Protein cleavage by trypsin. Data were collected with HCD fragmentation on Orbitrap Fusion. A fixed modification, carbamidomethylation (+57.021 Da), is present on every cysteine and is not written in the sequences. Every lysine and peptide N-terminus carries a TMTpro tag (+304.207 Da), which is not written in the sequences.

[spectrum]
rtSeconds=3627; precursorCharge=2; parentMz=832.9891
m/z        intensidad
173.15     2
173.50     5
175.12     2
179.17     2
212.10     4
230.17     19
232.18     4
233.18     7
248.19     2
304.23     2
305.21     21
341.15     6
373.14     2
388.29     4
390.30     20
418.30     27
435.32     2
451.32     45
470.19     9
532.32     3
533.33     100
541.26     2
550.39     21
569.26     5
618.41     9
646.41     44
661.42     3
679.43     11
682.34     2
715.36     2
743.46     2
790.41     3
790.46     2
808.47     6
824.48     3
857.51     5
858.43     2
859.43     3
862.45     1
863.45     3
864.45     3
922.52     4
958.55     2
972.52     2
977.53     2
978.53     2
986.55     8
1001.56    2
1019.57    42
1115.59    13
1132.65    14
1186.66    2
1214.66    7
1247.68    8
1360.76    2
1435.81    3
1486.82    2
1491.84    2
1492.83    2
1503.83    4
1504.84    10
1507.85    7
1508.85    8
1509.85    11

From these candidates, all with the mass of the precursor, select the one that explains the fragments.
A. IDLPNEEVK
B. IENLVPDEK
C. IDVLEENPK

IDLPNEEVK, listed as A. Matches among the b and y ions: 16 for A, 4 for B and 6 for C.

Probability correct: 99%
Assigned peaks:
* 451.32 = y1
* 550.39 = y2
* 679.43 = y3
* 808.47 = y4
* 922.52 = y5
* 1019.57 = y6
* 1132.65 = y7
* 1247.68 = y8
* 418.30 = b1
* 533.33 = b2
* 646.41 = b3
* 743.46 = b4
* 857.51 = b5
* 986.55 = b6
* 1115.59 = b7
* 1214.66 = b8
* 661.42 = y3-18
* 790.46 = y4-18
* 1001.56 = y6-18
* 390.30 = a1
* 618.41 = a3
* 958.55 = a6
* 1186.66 = a8
* 824.48 = precursor-17^2
* 212.10 = int PN
* 341.15 = int PNE
* 373.14 = int NEE
* 470.19 = int PNEE
* 569.26 = int PNEEV
* 305.21 = cleaved tag